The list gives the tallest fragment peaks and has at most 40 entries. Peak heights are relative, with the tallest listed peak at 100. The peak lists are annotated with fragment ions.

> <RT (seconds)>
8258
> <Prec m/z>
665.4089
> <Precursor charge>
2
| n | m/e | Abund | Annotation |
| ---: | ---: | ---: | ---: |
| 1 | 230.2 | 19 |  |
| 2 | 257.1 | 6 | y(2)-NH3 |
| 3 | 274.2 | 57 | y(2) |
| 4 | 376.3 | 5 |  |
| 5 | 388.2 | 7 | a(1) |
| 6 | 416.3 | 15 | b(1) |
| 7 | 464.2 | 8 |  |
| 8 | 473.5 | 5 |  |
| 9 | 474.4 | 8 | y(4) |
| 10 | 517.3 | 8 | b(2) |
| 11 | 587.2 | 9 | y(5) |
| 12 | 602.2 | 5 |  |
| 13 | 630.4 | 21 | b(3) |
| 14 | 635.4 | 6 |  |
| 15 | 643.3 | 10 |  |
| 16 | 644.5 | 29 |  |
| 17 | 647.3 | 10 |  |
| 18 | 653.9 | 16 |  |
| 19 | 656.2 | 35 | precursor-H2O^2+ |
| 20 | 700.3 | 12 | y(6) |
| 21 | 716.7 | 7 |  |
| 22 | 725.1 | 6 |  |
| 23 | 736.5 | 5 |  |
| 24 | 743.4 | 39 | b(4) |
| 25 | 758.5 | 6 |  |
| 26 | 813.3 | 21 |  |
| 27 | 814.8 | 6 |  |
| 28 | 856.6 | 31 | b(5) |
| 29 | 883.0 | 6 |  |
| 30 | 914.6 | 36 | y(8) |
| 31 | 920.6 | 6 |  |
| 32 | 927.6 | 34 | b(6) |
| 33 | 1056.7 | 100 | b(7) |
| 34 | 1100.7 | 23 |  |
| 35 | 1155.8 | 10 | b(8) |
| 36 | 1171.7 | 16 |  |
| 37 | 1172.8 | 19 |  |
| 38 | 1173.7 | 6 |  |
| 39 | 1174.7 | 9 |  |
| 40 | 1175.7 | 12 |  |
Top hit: [TMT6plex]-WTLLLAEVR - near certain, 99%
Precursor mass error: +1.0 ppm; Backbone bonds with an ion: 8 of 8; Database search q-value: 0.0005; Species: Paratrimastix pyriformis

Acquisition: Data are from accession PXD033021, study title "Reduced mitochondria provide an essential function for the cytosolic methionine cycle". Taxon: Paratrimastix pyriformis. Sample details: material: cells; tmt channels: differential centrifugation subcellular fractions (LOPIT). Proteolytic enzyme: trypsin. Peptides were fragmented with CID and the spectra were recorded on Orbitrap Fusion. Low-resolution MS/MS; allow 0.5 m/z on fragment masses.